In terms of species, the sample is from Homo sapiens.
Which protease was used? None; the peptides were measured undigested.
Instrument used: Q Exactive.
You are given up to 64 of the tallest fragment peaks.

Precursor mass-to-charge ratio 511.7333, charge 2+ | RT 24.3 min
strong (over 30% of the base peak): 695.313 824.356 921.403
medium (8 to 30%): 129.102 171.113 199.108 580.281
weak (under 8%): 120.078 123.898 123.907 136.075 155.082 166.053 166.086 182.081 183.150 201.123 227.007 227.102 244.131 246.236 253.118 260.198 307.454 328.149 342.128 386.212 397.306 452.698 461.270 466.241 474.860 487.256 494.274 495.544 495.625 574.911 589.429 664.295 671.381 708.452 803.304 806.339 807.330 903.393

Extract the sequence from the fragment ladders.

In neutral form, the 2+ precursor at m/z 511.7333 has a mass of 1021.452 Da.

Here is the y series, read from the C-terminus and starting from water plus a proton (19.018):
y1 166.086: +147.068 = F
y2 253.118: +87.032 = S
y4 466.241: +213.123 = a gap that may be G + R, or N + V (this step gives no order)
y5 580.281: +114.040 = N
y6 695.313: +115.032 = D
y7 824.356: +129.043 = E
y8 921.403: +97.047 = P
Taking the last y ion from MH+ leaves 101.06 = T

The b series is read from the N-terminus and starts from a proton (1.007):
b2 199.108: +198.101 = a gap that may be P + T (this step gives no order)
b3 328.149: +129.041 = E

Together the steps give TPEDN(213.123 Da)SF, with each open stretch written as its mass.

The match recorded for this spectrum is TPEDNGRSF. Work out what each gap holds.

GR accounts for the 213.123 gap (calc. 213.123).
The whole peptide comes to 1021.446 Da, against 1021.452 measured.

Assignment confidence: 99%
Peak assignments: 166.086 = y1, 253.118 = y2, 466.241 = y4, 580.281 = y5, 695.313 = y6, 824.356 = y7, 921.403 = y8, 199.108 = b2, 328.149 = b3, 806.339 = y7-H2O, 807.330 = y7-NH3, 903.393 = y8-H2O, 452.698 = y8-NH3^2, 171.113 = a2, 227.102 = internal PE, 342.128 = internal PED, 120.078 = Imm-F